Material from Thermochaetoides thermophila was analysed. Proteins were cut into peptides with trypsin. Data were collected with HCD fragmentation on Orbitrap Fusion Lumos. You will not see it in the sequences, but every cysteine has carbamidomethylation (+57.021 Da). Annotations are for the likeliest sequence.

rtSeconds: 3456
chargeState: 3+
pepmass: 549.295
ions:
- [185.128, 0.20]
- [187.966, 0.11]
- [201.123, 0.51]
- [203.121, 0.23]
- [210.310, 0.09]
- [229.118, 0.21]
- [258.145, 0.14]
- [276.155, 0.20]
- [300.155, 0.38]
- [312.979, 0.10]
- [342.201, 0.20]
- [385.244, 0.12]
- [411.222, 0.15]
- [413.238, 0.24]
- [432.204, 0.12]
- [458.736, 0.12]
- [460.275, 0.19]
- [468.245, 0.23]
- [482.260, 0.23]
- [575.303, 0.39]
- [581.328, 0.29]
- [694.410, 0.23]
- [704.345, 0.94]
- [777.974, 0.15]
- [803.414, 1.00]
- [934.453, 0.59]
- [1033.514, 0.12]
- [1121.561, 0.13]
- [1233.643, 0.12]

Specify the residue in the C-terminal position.
Lysine, written K.

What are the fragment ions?
m/z 276.155: y2+ +EK
m/z 460.275: y4+ +AL
m/z 575.303: y5+ +D
m/z 704.345: y6+ +E
m/z 803.414: y7+ +V
m/z 934.453: y8+ +M
m/z 1033.514: y9+ +V
m/z 1233.643: y11+ +LS
m/z 185.128: b2+ +AI
m/z 300.155: b3+ +D
m/z 413.238: b4+ +I
m/z 258.145: y2-H2O+
m/z 694.410: b7-H2O+
m/z 385.244: a4+
m/z 201.123: internal LS
m/z 229.118: internal ID
m/z 342.201: internal IDI

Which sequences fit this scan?
- AIDILSVMVEDALEK (near certain)

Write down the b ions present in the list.
b2, b3 and b4.

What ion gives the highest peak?
m/z 803.414 represents y7+, namely the last 7 residues (VEDALEK), charge 1+.

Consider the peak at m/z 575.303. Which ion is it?
m/z 575.303 is labelled y5+, which refers to the last 5 residues (DALEK), charge 1+.